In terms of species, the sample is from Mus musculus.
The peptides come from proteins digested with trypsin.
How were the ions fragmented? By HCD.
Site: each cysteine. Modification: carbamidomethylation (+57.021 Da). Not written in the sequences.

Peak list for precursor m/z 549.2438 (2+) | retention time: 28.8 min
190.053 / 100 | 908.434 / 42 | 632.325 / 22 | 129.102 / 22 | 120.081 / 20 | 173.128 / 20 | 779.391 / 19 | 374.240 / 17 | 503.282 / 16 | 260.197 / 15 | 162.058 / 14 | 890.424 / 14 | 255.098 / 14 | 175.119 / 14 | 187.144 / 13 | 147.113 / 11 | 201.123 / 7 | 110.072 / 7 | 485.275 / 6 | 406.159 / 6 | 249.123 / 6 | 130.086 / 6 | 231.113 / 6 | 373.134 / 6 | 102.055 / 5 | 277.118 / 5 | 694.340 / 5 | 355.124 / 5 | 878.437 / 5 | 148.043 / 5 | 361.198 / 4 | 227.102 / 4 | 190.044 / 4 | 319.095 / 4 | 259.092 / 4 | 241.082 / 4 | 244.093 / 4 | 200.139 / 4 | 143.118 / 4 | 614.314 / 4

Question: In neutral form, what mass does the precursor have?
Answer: Evaluating 2 × (m/z − 1.00728) gives 1096.473 Da.

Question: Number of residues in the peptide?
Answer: Number of residues: 8.

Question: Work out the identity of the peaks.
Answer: 147.11 [y1 +K]; 260.20 [y2 +L]; 374.24 [y3 +N]; 503.28 [y4 +E]; 632.33 [y5 +E]; 779.39 [y6 +F]; 908.43 [y7 +E]; 190.05 [b1 +(ac)-M(ox)]; 319.10 [b2 +E]; 129.10 [y1-H2O]; 130.09 [y1-NH3]; 485.28 [y4-H2O]; 614.31 [y5-H2O]; 890.42 [y7-H2O]; 255.10 [b2-CH4SO]; 162.06 [a1]; 241.08 [int EE-H2O]; 244.09 [int EN]; 249.12 [int EF-CO]; 259.09 [int EE]; 277.12 [int EF]; 355.12 [int EEN-H2O]; 373.13 [int EEN]; 406.16 [int EFE]; 102.06 [imm E]; 120.08 [imm F]

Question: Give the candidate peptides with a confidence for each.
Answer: (ac)-M(ox)EFEENLK
Confidence in the match: high